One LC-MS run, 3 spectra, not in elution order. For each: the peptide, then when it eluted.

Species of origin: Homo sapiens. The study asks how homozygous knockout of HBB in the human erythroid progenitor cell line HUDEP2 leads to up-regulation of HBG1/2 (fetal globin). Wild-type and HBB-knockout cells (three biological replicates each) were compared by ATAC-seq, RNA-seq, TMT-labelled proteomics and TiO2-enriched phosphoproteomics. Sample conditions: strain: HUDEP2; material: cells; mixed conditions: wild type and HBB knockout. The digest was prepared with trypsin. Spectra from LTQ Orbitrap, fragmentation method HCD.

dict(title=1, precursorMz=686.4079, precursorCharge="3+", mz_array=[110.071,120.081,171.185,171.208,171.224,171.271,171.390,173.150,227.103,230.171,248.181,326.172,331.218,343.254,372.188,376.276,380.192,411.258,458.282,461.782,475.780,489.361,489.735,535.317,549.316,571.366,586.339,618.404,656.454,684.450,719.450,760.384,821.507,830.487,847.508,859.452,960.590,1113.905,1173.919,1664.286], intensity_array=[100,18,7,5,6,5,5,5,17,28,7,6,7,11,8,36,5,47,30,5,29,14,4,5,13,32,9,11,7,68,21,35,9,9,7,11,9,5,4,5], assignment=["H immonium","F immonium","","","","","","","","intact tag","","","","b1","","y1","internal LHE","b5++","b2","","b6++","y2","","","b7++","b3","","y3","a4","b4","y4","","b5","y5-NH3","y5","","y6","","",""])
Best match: (+229.16)-LN(+0.98)LLHEFLQTEIK(+229.16)
How sure: 0.99
Could also be: none
RT: 116.6 min

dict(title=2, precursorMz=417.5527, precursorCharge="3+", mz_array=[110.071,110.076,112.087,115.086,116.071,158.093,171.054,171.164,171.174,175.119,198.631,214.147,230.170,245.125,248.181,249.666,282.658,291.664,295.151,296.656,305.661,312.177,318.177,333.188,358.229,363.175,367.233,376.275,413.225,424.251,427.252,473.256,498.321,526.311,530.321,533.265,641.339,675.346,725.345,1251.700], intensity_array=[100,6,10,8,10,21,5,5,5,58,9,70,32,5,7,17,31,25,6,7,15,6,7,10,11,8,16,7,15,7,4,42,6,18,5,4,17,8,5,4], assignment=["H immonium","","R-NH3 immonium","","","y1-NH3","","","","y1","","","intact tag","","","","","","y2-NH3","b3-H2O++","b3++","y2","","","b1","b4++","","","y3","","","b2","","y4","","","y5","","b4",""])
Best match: (+229.16)-QN(+0.98)HDLTHR
How sure: 0.99
Could also be: none
RT: 15.6 min

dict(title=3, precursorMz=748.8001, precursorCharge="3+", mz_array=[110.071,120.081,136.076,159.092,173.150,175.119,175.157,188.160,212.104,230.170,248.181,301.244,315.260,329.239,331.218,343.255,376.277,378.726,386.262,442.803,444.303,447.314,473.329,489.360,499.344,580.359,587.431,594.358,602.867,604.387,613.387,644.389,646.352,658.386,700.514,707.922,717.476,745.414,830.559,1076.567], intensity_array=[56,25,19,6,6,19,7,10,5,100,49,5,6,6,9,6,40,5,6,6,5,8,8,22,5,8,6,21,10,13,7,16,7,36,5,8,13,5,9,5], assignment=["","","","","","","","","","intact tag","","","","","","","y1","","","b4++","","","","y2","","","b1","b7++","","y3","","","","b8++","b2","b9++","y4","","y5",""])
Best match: (+229.16)-K(+229.16)LPSSSEQVILDLK(+229.16)
How sure: 0.99
Could also be: none
RT: 97.8 min